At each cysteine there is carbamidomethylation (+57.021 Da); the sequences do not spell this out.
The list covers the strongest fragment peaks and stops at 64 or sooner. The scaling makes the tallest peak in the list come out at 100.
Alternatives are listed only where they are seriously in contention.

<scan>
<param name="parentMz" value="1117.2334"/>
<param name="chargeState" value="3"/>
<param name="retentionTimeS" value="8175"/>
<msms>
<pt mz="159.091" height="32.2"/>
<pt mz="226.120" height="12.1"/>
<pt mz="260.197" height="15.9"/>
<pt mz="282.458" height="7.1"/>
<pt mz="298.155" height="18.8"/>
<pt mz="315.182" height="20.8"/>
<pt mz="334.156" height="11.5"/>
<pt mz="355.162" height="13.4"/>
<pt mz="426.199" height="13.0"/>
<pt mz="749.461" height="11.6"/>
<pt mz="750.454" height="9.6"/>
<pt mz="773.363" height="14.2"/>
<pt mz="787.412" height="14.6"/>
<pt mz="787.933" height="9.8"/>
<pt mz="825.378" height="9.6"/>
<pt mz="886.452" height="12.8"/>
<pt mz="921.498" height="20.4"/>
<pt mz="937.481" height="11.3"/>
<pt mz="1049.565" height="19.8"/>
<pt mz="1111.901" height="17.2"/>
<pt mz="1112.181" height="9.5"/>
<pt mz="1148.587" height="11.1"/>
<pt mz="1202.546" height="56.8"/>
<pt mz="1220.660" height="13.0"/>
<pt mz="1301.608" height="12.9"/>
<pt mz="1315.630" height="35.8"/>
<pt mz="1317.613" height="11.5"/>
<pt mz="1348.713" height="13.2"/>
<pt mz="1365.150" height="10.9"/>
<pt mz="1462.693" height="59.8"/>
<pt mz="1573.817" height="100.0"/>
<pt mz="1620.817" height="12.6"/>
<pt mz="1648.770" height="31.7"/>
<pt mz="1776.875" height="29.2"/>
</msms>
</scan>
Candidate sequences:
* NREEMLLNSDIFWKPQEAVQGDVGSFVLK: 90%
Mods: none; Chemical formula: C150H233N39O46S; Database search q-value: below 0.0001; From protein: 2-hydroxyacyl-CoA lyase 2 (ILVBL, A1L0T0); Location: 376-404; Protein's organism: Homo sapiens; Neutral mass: 3348.678 Da; Residues the ladder does not order: N1-L6, N8-D10, E17-V19, G21-D22, V23-V27, L28-K29
Interpreted peaks: 260.197 y2+ | 749.461 y7+ | 921.498 y9+ | 1049.565 y10+ | 1348.713 y13+ | 1573.817 y15+ | 787.412 y15++ | 773.363 b6+ | 886.452 b7+ | 1202.546 b10+ | 1315.630 b11+ | 1462.693 b12+ | 1648.770 b13+ | 1776.875 b14+ | 937.481 b15++ | 226.120 internal PQ | 315.182 internal WK | 334.156 internal FW | 355.162 internal PQE | 426.199 internal PQEA | 159.091 imm W

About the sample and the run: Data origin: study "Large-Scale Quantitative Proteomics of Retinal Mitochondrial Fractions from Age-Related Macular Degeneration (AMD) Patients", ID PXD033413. In terms of species, the sample is from Homo sapiens. Sample details: material: retinal pigment epithelium, organelle-enriched fraction; clinical group: early AMD (Minnesota Grading System stage 2). Protease used: trypsin. Analysis was carried out on Orbitrap Fusion Lumos.